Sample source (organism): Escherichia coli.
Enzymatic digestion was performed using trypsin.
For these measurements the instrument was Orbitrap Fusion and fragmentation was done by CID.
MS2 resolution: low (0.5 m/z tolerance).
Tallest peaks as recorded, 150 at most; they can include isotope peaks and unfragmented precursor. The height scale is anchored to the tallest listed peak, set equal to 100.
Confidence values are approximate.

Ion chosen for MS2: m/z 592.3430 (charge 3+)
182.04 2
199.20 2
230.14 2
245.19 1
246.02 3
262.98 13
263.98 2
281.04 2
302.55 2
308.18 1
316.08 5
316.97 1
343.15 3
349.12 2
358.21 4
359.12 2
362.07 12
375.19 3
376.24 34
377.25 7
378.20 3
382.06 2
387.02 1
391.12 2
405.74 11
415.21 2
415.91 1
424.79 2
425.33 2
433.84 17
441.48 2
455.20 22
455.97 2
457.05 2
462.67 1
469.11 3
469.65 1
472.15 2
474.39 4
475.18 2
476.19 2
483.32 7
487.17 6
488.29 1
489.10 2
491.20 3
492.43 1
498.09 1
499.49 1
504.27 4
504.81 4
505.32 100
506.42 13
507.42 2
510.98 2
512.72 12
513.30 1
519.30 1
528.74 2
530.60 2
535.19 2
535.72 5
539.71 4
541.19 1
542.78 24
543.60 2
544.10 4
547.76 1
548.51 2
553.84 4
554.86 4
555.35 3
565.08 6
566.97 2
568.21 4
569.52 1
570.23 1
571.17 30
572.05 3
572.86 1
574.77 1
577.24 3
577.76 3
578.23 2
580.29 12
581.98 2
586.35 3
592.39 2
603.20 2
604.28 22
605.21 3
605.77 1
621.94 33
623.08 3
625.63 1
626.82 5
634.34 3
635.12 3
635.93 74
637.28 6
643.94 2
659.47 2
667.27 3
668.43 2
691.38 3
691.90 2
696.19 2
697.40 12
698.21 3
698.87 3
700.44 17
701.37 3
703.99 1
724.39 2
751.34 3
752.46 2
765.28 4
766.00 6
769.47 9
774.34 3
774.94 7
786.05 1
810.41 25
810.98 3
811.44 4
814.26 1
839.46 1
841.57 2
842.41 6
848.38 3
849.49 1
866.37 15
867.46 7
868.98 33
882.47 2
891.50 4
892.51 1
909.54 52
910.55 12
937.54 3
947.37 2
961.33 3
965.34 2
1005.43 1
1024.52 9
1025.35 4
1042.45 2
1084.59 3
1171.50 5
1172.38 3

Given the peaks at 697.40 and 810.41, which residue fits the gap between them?
Subtraction gives 113.01, which matches the residue mass of leucine or isoleucine (L/I) (113.08).

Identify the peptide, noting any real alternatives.
[+229.1629]-QPLELVDM[+15.9949]VEK[+229.1629] (0.99)

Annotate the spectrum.
376.24 y1+
377.25 y1+ M+1
405.74 b5++
433.84 y5++
455.20 b2+
483.32 y6++
505.32 y2+
506.42 y2+ M+1
512.72 b7++
539.71 y7++
568.21 b3+
604.28 y3+
605.21 y3+ M+1
635.93 b9++
697.40 b4+
698.21 b4+ M+1
700.44 b10++ or y10-H2O++
751.34 y4+
752.46 y4+ M+1
810.41 b5+
866.37 y5+
867.46 y5+ M+1
891.50 b6-H2O+
892.51 b6-H2O+ M+1
909.54 b6+
910.55 b6+ M+1
1024.52 b7+
1025.35 b7+ M+1
1171.50 b8+
1172.38 b8+ M+1

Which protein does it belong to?
Small ribosomal subunit protein uS9 (rpsI, P0A7X5), residues 50 to 60.

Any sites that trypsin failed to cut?
No site was missed.

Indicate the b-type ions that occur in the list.
b2, b3, b4, b5, b6, b7, b8 and b9.